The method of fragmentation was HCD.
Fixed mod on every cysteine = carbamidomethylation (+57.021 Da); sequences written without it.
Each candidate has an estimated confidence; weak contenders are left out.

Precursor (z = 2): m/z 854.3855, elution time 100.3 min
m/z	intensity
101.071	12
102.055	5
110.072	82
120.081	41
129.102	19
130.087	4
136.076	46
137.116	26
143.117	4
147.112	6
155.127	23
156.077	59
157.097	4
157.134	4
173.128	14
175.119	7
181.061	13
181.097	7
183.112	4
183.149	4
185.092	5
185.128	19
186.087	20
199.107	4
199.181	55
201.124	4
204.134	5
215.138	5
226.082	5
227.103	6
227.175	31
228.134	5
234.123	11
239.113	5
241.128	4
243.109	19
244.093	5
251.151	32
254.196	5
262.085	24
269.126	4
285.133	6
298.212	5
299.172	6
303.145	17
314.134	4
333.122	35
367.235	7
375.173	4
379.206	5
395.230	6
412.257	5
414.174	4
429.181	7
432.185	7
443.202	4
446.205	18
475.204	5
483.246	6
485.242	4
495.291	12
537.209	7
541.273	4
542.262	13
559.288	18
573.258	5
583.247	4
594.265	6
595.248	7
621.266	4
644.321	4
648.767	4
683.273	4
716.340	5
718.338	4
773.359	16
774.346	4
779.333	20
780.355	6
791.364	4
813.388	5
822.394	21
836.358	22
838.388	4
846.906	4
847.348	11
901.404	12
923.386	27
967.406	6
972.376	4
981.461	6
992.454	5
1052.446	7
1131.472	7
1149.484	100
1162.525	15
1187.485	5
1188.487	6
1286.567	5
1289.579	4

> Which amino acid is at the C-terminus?
H = histidine.

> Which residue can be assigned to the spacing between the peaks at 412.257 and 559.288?
Observed 147.031, residue mass 147.035, matched to methionine (M) with oxidation.

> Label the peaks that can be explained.
156.08 y1 +H, 303.15 y2 +F, 432.19 y3 +E, 595.25 y4 +Y, 779.33 y6 +PS, 836.36 y7 +G, 923.39 y8 +S, 1052.45 y9 +E, 1149.48 y10 +P, 648.77 y11 2+ +M[Oxidation], 227.18 b2 +LI, 298.21 b3 +A, 412.26 b4 +N, 559.29 b5 +M[Oxidation], 285.13 y2-H2O, 414.17 y3-H2O, 1131.47 y10-H2O, 395.23 b4-NH3, 495.29 b5-CH4SO, 541.27 b5-H2O, 542.26 b5-NH3, 199.18 a2, 822.39 p-CH4SO 2+, 157.10 int(PS-CO), 157.13 int(IA-CO), 185.09 int(PS), 185.13 int(IA), 186.09 int(AN), 199.11 int(PE-CO), 227.10 int(PE), 262.09 int(NM[Oxidation]), 299.17 int(IAN), 314.13 int(PES), 333.12 int(ANM[Oxidation]), 446.21 int(IANM[Oxidation]), 102.06 imm. E, 110.07 imm. H, 120.08 imm. F, 136.08 imm. Y

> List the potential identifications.
LIANM[Oxidation]PESGPSYEFH
How sure: high, 99%

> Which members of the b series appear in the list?
b2, b3, b4 and b5.

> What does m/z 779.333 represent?
That peak, m/z 779.333, is y6: the last 6 residues (PSYEFH), charge 1+.

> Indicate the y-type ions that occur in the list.
y1, y2, y3, y4, y6, y7, y8, y9, y10 and y11.

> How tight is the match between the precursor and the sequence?
A theoretical m/z of 854.3878 puts the error at -2.7 ppm.